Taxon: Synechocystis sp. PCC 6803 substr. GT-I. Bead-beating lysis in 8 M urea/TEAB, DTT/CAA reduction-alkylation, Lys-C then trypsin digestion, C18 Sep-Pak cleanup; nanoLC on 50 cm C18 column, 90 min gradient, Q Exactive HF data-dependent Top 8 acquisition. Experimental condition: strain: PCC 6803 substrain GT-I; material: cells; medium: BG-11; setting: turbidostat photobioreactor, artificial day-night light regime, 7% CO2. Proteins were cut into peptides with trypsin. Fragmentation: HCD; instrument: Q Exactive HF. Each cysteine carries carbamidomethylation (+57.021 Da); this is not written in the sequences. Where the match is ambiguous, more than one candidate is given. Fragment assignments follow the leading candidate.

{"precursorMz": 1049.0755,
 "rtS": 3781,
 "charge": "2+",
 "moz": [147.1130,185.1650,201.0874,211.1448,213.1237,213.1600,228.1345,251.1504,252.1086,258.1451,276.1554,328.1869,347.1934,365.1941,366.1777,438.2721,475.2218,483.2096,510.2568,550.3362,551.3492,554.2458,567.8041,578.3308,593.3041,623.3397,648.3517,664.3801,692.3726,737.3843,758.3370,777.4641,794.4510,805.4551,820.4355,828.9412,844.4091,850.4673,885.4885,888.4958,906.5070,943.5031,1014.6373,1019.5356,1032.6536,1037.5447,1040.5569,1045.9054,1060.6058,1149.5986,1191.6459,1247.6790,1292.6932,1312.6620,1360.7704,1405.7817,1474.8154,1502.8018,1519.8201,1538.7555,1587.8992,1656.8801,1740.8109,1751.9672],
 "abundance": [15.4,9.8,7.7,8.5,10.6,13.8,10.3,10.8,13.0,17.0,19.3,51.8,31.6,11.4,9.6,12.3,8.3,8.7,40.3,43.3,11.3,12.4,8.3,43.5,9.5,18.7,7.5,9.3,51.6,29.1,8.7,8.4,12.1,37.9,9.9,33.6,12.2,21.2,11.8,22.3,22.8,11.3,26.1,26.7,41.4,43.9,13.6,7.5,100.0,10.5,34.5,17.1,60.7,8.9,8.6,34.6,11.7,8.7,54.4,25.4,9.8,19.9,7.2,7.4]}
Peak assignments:
- y1, 147.1130
- a2, 185.1650
- int(AE), 201.0874
- int(PI), 211.1448
- b2, 213.1600
- int(NL), 228.1345
- int(LH), 251.1504
- int(HN), 252.1086
- y2-H2O, 258.1451
- y2, 276.1554
- b3, 328.1869
- y3, 347.1934
- int(LHN), 365.1941
- int(DLH), 366.1777
- int(PILN), 438.2721
- y4, 510.2568
- a5, 550.3362
- b10++, 567.8041
- b5, 578.3308
- y5, 623.3397
- a6, 664.3801
- b6, 692.3726
- y6, 737.3843
- a7, 777.4641
- b14++, 794.4510
- b7, 805.4551
- y14-NH3++, 820.4355
- y14++, 828.9412
- y7, 850.4673
- y15++, 885.4885
- b8-H2O, 888.4958
- b8, 906.5070
- b9-H2O, 1019.5356
- b9, 1037.5447
- precursor-NH3++, 1040.5569
- y9, 1060.6058
- y10, 1191.6459
- b11, 1247.6790
- y11, 1292.6932
- b12, 1360.7704
- y12, 1405.7817
- b13, 1474.8154
- y13-NH3, 1502.8018
- y13, 1519.8201
- b14, 1587.8992
- y14, 1656.8801
- y15-H2O, 1751.9672
Interpretation: LVDLHNLTMPILNLYAEK
Reliability: 99%
Modified residues: none | Chemical formula: C96H157N23O27S | Calculated mass: 2096.1340 Da | Precursor mass error: +1.2 ppm | Matched intensity: 83% | Bond coverage: 16 of 17 | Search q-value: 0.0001 | Taxon: Synechocystis sp. | Precursor neutral mass: 2096.136 Da